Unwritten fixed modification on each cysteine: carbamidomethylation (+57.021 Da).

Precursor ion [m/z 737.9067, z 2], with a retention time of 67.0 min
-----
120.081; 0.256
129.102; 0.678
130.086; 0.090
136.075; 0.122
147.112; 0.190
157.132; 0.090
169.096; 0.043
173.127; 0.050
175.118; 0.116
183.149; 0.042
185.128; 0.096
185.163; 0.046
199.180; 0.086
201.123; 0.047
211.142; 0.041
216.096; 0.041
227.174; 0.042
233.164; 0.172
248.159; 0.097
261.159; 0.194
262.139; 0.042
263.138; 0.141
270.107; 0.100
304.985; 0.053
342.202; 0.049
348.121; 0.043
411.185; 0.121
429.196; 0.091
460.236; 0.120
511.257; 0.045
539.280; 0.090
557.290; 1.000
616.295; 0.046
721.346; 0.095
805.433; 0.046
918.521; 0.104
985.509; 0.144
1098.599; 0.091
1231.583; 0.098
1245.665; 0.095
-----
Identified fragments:
147.112: y1
262.139: y2
460.236: y4
557.290: y5
985.509: y9
1098.599: y10
1245.665: y11
805.433: b7
918.521: b8
129.102: y1-H2O
130.086: y1-NH3
539.280: y5-H2O
173.127: int. IS-CO
183.149: int. LP-CO
199.180: int. LL-CO
201.123: int. IS
211.142: int. LP
227.174: int. LL
233.164: int. FI-CO
261.159: int. FI
342.202: int. DLL
411.185: int. PPTD
120.081: immonium F
Sequence: KTFISDLLPPTDK
How sure: 99%
Formula: C68H111N15O21 | Theoretical neutral mass: 1473.8079 Da | Cleavages seen: 8 of 12 | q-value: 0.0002 | Protein: HEAT repeat-containing protein 3 (Heatr3, Q8BQM4) | Position in protein: 338-350 | Protein's organism: Mus musculus | Observed mass: 1473.799 Da | Order not fixed by the main ion series: K1-T2, S5-L7, P10-T11

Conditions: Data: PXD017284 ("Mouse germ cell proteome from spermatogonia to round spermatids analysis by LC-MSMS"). Taxon: Mus musculus. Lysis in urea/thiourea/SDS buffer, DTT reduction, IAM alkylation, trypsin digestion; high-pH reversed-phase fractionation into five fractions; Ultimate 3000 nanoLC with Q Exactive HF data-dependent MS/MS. The sample: material: male germ cells; fraction: fraction 4. The protein sample was treated with trypsin for digestion. Instrument and fragmentation method: Q Exactive HF, HCD.